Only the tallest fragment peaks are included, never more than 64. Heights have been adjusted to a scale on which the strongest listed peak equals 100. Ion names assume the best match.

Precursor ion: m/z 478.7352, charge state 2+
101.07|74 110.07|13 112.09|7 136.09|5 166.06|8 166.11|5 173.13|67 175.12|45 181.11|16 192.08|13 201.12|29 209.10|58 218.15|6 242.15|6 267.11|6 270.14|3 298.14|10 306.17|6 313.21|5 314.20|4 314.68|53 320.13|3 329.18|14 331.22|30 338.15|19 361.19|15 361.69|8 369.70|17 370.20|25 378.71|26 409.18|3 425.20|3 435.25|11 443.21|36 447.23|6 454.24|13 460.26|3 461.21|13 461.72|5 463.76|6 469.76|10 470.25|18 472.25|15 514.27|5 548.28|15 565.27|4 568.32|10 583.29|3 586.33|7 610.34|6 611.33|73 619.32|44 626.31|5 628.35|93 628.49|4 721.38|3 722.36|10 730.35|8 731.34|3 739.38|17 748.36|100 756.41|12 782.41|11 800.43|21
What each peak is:
mz,ion
175.12,y1
447.23,y4
548.28,y5
619.32,y6
748.36,y7
443.21,y8^2+
209.10,b2
338.15,b3
409.18,b4
730.35,y7-18
320.13,b3-18
181.11,a2
110.07,imm. H
112.09,imm. R-17
Plausible peptides: {"AHEATASNR": 0.90}
Chemical formula: C37H61N15O15 | Monoisotopic mass: 955.4472 Da | Precursor mass error: +9.1 ppm | Intensity explained: 31% | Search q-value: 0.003 | Protein: Large ribosomal subunit protein bL9 (rplI, B2URE5) | Species: Akkermansia muciniphila | Observed mass: 955.456 Da | Peptide ends: one end was not made by the enzyme | Residues whose order the peaks leave open: A6-N8

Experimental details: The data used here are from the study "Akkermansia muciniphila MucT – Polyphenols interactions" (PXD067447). The sample analysed here came from Akkermansia muciniphila ATCC BAA-835. The study examines how the gut bacterium Akkermansia muciniphila MucT adapts at the proteome level to dietary proanthocyanidins, with attention to iron acquisition and xenosiderophore uptake. Cultures were grown in basal medium with cranberry PACs, grape skin PACs, urolithin A or a vehicle control, in triplicate, and harvested after 12 and 21 hours. The sample: strain: MucT (ATCC BAA-835); material: cells; medium: basal medium; treatment: vehicle control; time: 21 h. Protein digestion was performed with trypsin. Spectra were recorded on Orbitrap Exploris 480 using HCD fragmentation.